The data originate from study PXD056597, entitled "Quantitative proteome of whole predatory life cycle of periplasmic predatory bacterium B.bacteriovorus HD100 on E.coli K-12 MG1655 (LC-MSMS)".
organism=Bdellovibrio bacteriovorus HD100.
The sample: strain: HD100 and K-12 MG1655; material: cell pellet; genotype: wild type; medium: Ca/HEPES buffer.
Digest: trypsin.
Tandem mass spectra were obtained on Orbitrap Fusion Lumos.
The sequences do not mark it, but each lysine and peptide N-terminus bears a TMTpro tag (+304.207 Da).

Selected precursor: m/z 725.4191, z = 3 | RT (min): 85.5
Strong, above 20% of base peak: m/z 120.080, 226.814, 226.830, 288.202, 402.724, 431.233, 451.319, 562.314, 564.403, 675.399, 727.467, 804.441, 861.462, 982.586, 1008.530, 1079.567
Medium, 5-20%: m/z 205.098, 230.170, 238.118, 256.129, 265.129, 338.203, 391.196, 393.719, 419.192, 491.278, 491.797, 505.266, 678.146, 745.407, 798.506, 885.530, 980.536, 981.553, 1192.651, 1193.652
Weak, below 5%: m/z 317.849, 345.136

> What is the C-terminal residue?
K, lysine.

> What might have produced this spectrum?
#1 GEALEGFAIPSAYIK (almost certain)

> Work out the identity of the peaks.
mz,ion
451.319,y1
564.403,y2
727.467,y3
798.506,y4
885.530,y5
982.586,y6
491.797,y6(2+)
491.278,b2
562.314,b3
675.399,b4
804.441,b5
861.462,b6
1008.530,b7
1079.567,b8
1192.651,b9
980.536,a7
205.098,internal-GF
238.118,internal-PSA-18
256.129,internal-PSA
419.192,internal-PSAY
120.080,F immonium
1193.652,b9 M+1

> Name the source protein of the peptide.
Component of the Tol biopolymer transport system (Bd2053, Q6MLF8), residues 625 to 639.

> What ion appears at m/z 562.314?
The signal at m/z 562.314 corresponds to b3, namely the first 3 residues (GEA), charge 1+.

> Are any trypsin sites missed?
No missed cleavages.

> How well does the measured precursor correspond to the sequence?
Calculated m/z: 725.4166; error: +3.4 ppm.